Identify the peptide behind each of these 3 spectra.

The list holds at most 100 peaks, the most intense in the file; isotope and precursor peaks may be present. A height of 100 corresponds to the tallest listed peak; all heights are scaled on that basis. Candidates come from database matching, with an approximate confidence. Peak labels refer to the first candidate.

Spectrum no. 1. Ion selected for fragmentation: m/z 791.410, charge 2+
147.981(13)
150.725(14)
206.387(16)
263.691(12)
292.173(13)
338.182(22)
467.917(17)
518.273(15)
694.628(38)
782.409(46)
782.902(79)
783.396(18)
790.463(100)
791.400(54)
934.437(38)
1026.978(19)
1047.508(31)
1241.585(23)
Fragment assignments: 338.182 y2 | 934.437 y8 | 1047.508 y9 | 1241.585 y11 | 518.273 b5-NH3 | 782.409 precursor-H2O++ | 782.902 precursor-NH3++
Peptide: QVIGHLANANPEYR
P(correct): 90%
Alternative assignments: none in contention

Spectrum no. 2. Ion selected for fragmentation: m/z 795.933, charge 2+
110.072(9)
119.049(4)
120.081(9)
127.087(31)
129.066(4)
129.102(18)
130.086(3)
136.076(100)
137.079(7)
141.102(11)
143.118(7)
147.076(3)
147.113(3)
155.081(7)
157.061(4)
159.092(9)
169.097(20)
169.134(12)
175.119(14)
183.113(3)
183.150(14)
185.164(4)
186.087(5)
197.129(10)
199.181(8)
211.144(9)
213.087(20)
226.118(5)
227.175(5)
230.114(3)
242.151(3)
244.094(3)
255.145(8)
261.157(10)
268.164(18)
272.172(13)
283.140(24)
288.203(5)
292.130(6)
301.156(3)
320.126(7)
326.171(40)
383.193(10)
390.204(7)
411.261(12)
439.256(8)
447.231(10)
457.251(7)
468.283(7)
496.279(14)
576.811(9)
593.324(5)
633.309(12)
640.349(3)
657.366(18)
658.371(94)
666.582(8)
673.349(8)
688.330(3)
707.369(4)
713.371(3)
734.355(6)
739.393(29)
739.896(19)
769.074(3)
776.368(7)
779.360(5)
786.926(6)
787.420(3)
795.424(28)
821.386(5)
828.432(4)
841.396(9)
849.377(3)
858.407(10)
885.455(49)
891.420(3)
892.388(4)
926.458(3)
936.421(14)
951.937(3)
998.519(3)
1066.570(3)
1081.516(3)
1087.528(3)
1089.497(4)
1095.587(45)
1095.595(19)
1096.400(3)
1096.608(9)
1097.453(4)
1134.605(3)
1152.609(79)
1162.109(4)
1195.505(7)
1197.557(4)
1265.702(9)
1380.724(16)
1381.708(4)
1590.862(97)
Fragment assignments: 175.119 y1 | 272.172 y2 | 457.251 y4 | 828.432 y8 | 885.455 y9 | 1095.587 y11 | 1152.609 y12 | 576.811 y12++ | 1265.702 y13 | 1380.724 y14 | 739.393 y15++ | 211.144 b2 | 326.171 b3 | 439.256 b4 | 496.279 b5 | 593.324 b6 | 1134.605 b12 | 255.145 y2-NH3 | 183.150 a2 | 411.261 a4 | 468.283 a5 | 786.926 precursor-H2O++ | 1590.862 precursor | 242.151 internal GLA | 268.164 internal LGP | 283.140 internal ANP | 383.193 internal PDLG | 739.896 y15++ M+1
Peptide: LPDLGPIGSNGLANPR
P(correct): 99%
Alternative assignments: none in contention

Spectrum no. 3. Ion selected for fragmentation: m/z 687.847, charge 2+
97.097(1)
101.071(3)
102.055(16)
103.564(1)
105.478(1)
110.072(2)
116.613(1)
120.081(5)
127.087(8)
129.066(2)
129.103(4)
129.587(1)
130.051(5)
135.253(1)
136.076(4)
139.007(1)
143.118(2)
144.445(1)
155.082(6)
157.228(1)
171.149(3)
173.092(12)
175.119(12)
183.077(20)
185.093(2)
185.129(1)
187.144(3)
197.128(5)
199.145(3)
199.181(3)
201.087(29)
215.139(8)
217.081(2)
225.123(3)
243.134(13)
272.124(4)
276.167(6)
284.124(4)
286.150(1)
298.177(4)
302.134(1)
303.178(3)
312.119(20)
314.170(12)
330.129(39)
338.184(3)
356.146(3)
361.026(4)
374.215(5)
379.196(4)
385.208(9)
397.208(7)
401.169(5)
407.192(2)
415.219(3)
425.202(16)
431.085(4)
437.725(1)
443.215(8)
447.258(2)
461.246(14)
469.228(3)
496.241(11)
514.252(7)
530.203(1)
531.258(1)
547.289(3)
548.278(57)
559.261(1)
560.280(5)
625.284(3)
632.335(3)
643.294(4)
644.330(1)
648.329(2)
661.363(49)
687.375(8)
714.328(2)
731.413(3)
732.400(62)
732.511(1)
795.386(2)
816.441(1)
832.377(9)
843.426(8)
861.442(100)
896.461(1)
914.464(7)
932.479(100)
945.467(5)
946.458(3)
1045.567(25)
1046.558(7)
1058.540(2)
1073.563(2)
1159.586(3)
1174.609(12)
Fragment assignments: 175.119 y1 | 303.178 y2 | 374.215 y3 | 461.246 y4 | 548.278 y5 | 661.363 y6 | 732.400 y7 | 861.442 y8 | 932.479 y9 | 1045.567 y10 | 1174.609 y11 | 201.087 b2 | 330.129 b3 | 443.215 b4 | 514.252 b5 | 643.294 b6 | 714.328 b7 | 286.150 y2-NH3 | 644.330 y6-NH3 | 843.426 y8-H2O | 183.077 b2-H2O | 312.119 b3-H2O | 425.202 b4-H2O | 496.241 b5-H2O | 625.284 b6-H2O | 102.055 a1 | 173.092 a2 | 302.134 a3 | 415.219 a4 | 185.129 internal LA | 215.139 internal EL-CO | 225.123 internal EL-H2O | 243.134 internal EL | 272.124 internal AEA | 314.170 internal AEL | 385.208 internal AELA | 101.071 imm(Q)
Peptide: EAELAEALSSAQR
P(correct): 99%
Alternative assignments: none in contention

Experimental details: Organism of origin: Pseudomonas aeruginosa BWHPSA046. Protein cleavage by trypsin. Spectra from Q Exactive Plus. Fragment m/z values are singly charged equivalents where a charge could be assigned, and as recorded otherwise.